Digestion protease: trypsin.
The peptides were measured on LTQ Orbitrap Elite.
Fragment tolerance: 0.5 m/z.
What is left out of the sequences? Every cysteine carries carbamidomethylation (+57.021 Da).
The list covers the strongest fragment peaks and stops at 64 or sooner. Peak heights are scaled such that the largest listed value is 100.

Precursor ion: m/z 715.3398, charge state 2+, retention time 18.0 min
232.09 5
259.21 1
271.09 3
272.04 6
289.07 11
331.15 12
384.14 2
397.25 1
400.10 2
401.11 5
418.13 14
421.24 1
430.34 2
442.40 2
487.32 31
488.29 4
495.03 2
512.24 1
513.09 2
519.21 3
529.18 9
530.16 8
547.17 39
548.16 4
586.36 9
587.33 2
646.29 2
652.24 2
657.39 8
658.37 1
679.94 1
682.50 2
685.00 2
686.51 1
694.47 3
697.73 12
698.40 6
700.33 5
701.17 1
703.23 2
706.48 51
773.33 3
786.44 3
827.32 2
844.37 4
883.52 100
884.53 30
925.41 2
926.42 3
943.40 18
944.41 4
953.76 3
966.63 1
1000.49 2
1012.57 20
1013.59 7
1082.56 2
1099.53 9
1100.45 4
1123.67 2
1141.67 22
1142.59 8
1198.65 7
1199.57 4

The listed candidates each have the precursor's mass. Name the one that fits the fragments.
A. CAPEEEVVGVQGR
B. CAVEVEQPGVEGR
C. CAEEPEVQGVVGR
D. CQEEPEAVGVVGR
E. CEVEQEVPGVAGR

(D)

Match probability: 0.99
Fragment annotation: y2 (232.09), b2-H2O (271.09), b2-NH3 (272.04), b2 (289.07), y3 (331.15), b3-H2O (400.10), b3-NH3 (401.11), b3 (418.13), y9++ (442.40), y5 (487.32), y5 M+1 (488.29), a4 (519.21), b4-H2O (529.18), b4 (547.17), b4 M+1 (548.16), y6 (586.36), y6 M+1 (587.33), y7 (657.39), y7 M+1 (658.37), prec-H2O++ (706.48), b6 (773.33), y8 (786.44), b7 (844.37), y9 (883.52), y9 M+1 (884.53), b8-H2O (925.41), b8-NH3 (926.42), b8 (943.40), b8 M+1 (944.41), b9 (1000.49), y10 (1012.57), y10 M+1 (1013.59), b10 (1099.53), b10 M+1 (1100.45), y11 (1141.67), y11 M+1 (1142.59), b11 (1198.65), b11 M+1 (1199.57)